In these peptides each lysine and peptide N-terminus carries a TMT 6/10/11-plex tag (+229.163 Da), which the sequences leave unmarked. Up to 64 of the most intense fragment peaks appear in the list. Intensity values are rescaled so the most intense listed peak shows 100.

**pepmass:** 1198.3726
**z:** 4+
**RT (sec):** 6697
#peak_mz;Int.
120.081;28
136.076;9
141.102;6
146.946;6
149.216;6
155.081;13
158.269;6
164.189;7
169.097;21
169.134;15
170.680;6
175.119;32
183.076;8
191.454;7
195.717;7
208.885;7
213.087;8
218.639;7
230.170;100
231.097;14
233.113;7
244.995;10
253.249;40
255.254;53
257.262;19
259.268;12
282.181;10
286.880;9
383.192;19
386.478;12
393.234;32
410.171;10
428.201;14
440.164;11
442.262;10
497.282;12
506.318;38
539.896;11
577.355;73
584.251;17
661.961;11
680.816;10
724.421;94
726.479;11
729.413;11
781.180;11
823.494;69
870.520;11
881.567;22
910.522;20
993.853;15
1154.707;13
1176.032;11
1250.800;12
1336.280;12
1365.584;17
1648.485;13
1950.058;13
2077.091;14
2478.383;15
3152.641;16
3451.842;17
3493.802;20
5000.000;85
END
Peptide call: YIAFVSTEAETDQPAIELKPGIDLLGPVEEIFFDMYDR
ID confidence: uncertain, 60%
Neutral mass: 4789.461 Da
Ion assignments: 120.081 immonium F | 136.076 immonium Y | 175.119 y1 | 230.170 tag ion | 282.181 internal-PAI | 383.192 internal-PGID | 393.234 b1 | 410.171 internal-FFD | 506.318 b2 | 577.355 b3 | 584.251 y4 | 724.421 b4 | 823.494 b5 | 881.567 internal-PAIELK | 910.522 b6

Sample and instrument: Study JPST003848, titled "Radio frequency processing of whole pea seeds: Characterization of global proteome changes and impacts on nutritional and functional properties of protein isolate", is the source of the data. The specimen is from Lathyrus oleraceus subsp. oleraceus. Yellow pea seeds were treated with radio frequency processing and the protein isolate was analysed by TMT-labelled global proteomics. Runs are fractions of two TMT plexes; the mixed conditions are labelled within each run. Conditions of this sample: material: seed protein isolate. The proteins had been digested by trypsin. Spectrometer: Q Exactive.